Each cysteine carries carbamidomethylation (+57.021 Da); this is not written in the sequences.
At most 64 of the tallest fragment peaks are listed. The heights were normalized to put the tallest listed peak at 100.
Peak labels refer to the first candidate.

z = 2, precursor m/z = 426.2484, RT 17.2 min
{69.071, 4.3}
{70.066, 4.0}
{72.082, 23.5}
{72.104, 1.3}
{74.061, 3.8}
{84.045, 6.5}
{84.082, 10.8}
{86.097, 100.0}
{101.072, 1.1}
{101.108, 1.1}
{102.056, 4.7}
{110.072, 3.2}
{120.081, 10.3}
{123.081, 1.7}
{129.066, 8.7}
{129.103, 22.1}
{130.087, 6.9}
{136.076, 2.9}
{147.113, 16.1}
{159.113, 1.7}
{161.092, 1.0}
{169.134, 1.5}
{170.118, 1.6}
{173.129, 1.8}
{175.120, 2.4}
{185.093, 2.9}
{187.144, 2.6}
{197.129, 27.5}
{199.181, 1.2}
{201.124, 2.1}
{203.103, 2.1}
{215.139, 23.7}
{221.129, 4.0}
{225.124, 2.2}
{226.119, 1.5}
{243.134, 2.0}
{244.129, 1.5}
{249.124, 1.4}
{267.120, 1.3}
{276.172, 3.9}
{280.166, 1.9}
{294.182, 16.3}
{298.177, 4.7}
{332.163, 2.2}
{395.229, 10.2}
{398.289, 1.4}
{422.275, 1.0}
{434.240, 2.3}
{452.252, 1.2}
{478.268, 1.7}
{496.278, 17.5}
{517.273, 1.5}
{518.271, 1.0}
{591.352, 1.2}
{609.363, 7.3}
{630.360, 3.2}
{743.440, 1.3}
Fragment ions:
147.113,y_1
294.182,y_2
395.229,y_3
496.278,y_4
609.363,y_5
243.134,b_2
129.103,y_1-H2O
130.087,y_1-NH3
276.172,y_2-H2O
478.268,y_4-H2O
591.352,y_5-H2O
225.124,b_2-H2O
102.056,a_1
215.139,a_2
185.093,int(TT-H2O)
203.103,int(TT)
221.129,int(TF-CO)
249.124,int(TF)
74.061,imm(T)
84.045,imm(E-H2O)
84.082,imm(K-NH3)
86.097,imm(L/I)
101.108,imm(K)
120.081,imm(F)
Leading candidate: EIITTFK - almost certain
Molecular formula: C40H66N8O12
Calculated mass: 850.4800 Da
Precursor error: +2.6 ppm
Bonds covered: 5 of 6
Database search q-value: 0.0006
Organism: Nitrospira moscoviensis

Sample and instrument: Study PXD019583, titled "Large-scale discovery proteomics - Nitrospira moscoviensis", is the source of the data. The specimen is from Nitrospira moscoviensis. Recorded for this sample: strain: M-1; genome: NZ_CP011801.1; material: cells; medium: NOB mineral salts medium with nitrite; setting: membrane bioreactor, steady state; extract: membrane protein fraction (DDM solubilised). Enzyme: trypsin. The peptides were measured on Q Exactive.